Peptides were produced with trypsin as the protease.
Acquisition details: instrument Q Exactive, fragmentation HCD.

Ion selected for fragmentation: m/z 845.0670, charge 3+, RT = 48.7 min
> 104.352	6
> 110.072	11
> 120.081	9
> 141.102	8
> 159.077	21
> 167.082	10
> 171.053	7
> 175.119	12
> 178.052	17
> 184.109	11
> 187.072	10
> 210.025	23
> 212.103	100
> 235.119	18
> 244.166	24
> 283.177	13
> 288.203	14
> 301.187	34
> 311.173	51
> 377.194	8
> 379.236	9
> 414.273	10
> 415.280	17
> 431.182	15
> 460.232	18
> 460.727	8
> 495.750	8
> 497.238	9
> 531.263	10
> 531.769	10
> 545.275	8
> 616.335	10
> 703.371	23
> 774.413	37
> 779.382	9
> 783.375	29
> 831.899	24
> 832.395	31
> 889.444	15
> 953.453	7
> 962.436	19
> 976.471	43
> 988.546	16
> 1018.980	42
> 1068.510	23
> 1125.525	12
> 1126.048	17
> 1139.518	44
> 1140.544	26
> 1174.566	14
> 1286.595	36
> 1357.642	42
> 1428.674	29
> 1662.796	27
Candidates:
  DAPNVLC(cam)TPHAAFYSDASAQELR 99%
Modifications: carbamidomethylation on C7 | Molecular formula: C109H165N31O37S | Monoisotopic mass: 2532.1703 Da | Precursor error: +3.5 ppm | Cleavages seen: 18 of 22 | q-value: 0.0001 | Observed mass: 2532.179 Da | Order not fixed by the main ion series: D1-A2, C7-T8, A19-E21
Identified fragments: internal-PN at 212.103, internal-PNV at 311.173, y10+ at 1139.518, y9+ at 976.471, y12+ at 1357.642, y18++ at 1018.980, y7+ at 774.413, y11+ at 1286.595, y15++ iso1 at 832.395, y14++ at 783.375, y13+ at 1428.674, y15+ at 1662.796, y15++ at 831.899, y19++ at 1068.510, y6+ at 703.371, a2+ at 159.077, y17++ at 962.436, internal-PH at 235.119, y8+ at 889.444, y2+ at 288.203, y20++ at 1125.525, y1+ at 175.119, imm(H) at 110.072, internal-PN-CO at 184.109, b2+ at 187.072, y5+ at 616.335, imm(F) at 120.081, b5+ at 497.238, internal-PHAA at 377.194